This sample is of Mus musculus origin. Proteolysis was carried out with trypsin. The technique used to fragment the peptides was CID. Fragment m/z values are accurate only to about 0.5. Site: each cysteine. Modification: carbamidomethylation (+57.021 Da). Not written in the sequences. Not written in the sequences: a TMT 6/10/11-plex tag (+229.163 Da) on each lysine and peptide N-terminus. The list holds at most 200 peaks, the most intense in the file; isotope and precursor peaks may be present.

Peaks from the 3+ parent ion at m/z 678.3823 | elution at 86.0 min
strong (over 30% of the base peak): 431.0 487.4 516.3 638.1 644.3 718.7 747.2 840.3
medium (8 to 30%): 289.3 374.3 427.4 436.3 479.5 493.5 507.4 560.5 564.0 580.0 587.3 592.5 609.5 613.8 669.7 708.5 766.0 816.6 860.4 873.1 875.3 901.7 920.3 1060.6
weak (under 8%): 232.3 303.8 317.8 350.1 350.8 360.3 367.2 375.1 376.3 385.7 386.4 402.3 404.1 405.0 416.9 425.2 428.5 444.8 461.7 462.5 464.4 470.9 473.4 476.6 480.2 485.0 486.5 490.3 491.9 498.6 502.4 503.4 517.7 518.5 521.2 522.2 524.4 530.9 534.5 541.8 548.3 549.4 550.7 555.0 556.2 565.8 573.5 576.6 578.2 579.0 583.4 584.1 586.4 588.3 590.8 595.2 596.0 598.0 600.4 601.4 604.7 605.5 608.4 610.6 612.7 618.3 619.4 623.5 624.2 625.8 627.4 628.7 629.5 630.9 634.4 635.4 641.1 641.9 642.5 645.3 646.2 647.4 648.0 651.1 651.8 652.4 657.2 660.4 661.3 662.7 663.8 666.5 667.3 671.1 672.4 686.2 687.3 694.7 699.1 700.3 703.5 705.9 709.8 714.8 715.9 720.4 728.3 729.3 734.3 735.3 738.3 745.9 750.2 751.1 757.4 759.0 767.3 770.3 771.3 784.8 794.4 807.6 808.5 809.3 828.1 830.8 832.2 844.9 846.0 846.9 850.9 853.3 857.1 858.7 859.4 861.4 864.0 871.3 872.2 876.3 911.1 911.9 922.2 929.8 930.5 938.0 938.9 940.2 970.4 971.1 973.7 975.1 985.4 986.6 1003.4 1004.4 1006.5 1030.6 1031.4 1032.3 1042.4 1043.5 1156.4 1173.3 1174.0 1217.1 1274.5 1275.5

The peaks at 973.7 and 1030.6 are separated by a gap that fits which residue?
That is a gap of 56.9, so it matches glycine (G) (residue mass 57.0).

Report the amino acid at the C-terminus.
R, arginine.

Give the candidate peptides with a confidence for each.
PHGILILGQEQDTLGGR
Estimated confidence: high, 99%
Runners-up: none

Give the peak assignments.
289.3 → y3
374.3 → b5(2+)
402.3 → y4
431.0 → b6(2+)
436.3 → a2
487.4 → b7(2+)
502.4 → y9(2+)
516.3 → b8(2+)
530.9 → y10(2+)
580.0 → b9(2+)
587.3 → y11(2+)
600.4 → y6-H2O
601.4 → y6-H2O M+1
618.3 → y6
619.4 → y6 M+1
634.4 → b4
635.4 → b4 M+1
644.3 → b10(2+) or y12(2+)
708.5 → b11(2+)
766.0 → b12(2+)
816.6 → b13(2+)
860.4 → b6
861.4 → b6 M+1
873.1 → b14(2+)
875.3 → y8
876.3 → y8 M+1
901.7 → b15(2+)
973.7 → b7
1003.4 → y9
1004.4 → y9 M+1
1030.6 → b8
1060.6 → y10

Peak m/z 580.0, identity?
m/z 580.0 is identified as b9(2+), representing the first 9 residues (PHGILILGQ), charge 2+.

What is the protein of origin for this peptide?
Neuronal pentraxin receptor (Nptxr, Q99J85), residues 409 to 425; the same sequence is also encoded elsewhere (other genes: 1).

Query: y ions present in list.
y3, y4, y6, y8, y9, y10 and y11.